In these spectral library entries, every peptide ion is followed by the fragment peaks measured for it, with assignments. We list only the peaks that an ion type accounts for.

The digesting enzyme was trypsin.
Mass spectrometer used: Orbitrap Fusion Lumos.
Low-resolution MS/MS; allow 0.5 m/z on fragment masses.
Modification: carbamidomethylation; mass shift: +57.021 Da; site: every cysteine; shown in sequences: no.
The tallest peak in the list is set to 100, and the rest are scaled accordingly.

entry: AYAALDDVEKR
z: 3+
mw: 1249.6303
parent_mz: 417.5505
mz_values: [157.18,175.14,207.17,235.17,303.24,306.22,323.84,381.21,415.30,432.34,437.97,473.46,508.95,531.39,590.47,605.48,629.41,646.43,743.42,761.41,856.50,874.53,945.55,1016.60]
intensity_values: [6.0,8.0,44.5,15.9,12.3,4.7,5.3,10.2,3.4,11.0,42.0,32.0,36.7,19.9,3.4,2.7,2.3,33.3,8.1,100.0,2.8,47.9,15.1,3.3]
assignment: ["y1-H2O","y1","a2","b2","y2","b3","y5 2+","y6 2+","y3-NH3","y3","y7 2+","y8 2+","y9 2+","y4","y10 2+","b6","y5-NH3","y5","y6-H2O","y6","y7-H2O","y7","y8","y9"]
Confidence in the match: secure, 99%

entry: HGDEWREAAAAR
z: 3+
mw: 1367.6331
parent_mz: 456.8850
mz_values: [175.22,195.17,310.19,388.35,439.21,465.93,530.46,562.45,587.73,588.45,616.47]
intensity_values: [4.9,4.7,4.4,3.5,12.0,29.0,22.6,9.2,11.5,16.0,100.0]
assignment: ["y1","b2","b3","y4","b4","y8 2+","y9 2+","b10 2+","y10 2+","y6","y11 2+"]
Confidence in the match: secure, 99%

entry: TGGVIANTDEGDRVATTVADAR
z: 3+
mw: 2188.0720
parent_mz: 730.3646
mz_values: [216.16,246.17,287.27,315.21,428.33,530.49,616.63,680.98,738.61,789.11,804.48,846.18,872.72,881.69,938.24,963.69,987.70,1016.48,1044.67,1214.69,1231.68]
intensity_values: [10.6,10.8,13.2,15.3,4.2,5.0,5.8,12.2,7.0,11.3,9.1,40.0,12.5,100.0,91.4,4.7,8.8,31.2,7.0,6.0,3.3]
assignment: ["b3","y2","a4","b4","b5","y10 2+","y12 2+","y13 2+","y14 2+","y15 2+","y8","y16 2+","y17-H2O 2+","y17 2+","y18 2+","b20-H2O 2+","y19 2+","y20 2+","y21 2+","y12-NH3","y12"]
Confidence in the match: secure, 98%

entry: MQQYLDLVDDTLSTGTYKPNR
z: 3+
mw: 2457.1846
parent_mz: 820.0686
mz_values: [512.56,514.58,551.52,619.41,677.55,734.38,778.58,783.94,835.65,840.57,892.71,898.04,936.70,945.83,954.89,1023.66,1036.44,1100.09,1136.75,1237.77,1352.77,1467.78,1566.85,1679.90,1794.91]
intensity_values: [8.7,16.5,10.3,11.8,29.1,13.1,14.0,16.2,39.2,16.0,14.3,25.1,42.3,8.8,52.5,92.1,45.7,14.5,43.8,35.7,36.4,100.0,40.6,12.3,17.3]
assignment: ["y9 2+","y4","b4","y11 2+","y5","y13 2+","y6","y14 2+","y7","y15 2+","b7","y16 2+","y8","y17-H2O 2+","y17 2+","y9","y18 2+","y19 2+","y10","y11","y12","y13","y14","y15","y16"]
Confidence in the match: secure, 99%

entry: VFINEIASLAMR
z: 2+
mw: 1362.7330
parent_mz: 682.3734
mz_values: [219.18,247.13,360.33,377.19,457.22,474.28,490.29,575.37,577.41,586.32,603.33,648.34,699.38,761.44,872.45,890.53,987.52,1004.56,1100.61,1117.61,1264.74]
intensity_values: [16.9,26.6,5.2,6.3,4.2,3.9,8.9,4.0,19.3,5.5,7.7,61.7,4.5,51.2,6.1,39.9,8.8,100.0,9.9,76.7,8.1]
assignment: ["a2","b2","b3","y3","b4-NH3","b4","y4","a5","y5","b5-NH3","b5","y6","b6-NH3","y7","y8-H2O","y8","b9","y9","y10-NH3","y10","y11"]
Confidence in the match: secure, 99%